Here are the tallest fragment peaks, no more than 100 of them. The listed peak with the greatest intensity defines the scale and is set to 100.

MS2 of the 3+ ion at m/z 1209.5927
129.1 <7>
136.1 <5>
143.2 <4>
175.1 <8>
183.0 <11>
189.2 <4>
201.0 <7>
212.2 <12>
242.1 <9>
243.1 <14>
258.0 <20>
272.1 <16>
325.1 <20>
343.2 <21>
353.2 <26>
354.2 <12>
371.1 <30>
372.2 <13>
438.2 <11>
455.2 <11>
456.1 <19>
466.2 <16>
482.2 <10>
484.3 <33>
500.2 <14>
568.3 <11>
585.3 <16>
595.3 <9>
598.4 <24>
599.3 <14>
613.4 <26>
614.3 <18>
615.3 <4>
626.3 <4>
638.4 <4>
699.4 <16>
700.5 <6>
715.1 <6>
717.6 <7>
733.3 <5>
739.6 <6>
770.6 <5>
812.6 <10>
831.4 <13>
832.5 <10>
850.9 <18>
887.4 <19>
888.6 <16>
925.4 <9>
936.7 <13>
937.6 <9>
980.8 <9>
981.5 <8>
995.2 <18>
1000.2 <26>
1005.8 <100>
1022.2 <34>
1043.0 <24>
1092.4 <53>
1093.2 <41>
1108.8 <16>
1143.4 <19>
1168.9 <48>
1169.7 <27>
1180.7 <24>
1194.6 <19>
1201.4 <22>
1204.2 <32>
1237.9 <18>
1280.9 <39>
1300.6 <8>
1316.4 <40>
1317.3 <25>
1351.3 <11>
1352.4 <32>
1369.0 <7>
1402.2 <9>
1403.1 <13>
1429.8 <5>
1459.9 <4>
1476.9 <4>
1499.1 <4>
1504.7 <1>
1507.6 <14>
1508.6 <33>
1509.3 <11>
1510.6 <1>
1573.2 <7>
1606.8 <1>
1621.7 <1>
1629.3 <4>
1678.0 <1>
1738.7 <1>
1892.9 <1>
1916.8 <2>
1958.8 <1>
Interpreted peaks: -
Best match: unknown
Observed mass: 3625.756 Da

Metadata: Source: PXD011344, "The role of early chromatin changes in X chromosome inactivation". Biological source: Mus musculus. Conditions of this sample: strain: TX1072 female embryonic stem cell line or derived clone; material: embryonic stem cell nuclear extract; extract: anti-FLAG immunoprecipitation, on-bead digest. Digestion: trypsin. Fragmentation: HCD; instrument: Orbitrap Fusion. Fragment masses are of low resolution, good to about 0.5 m/z.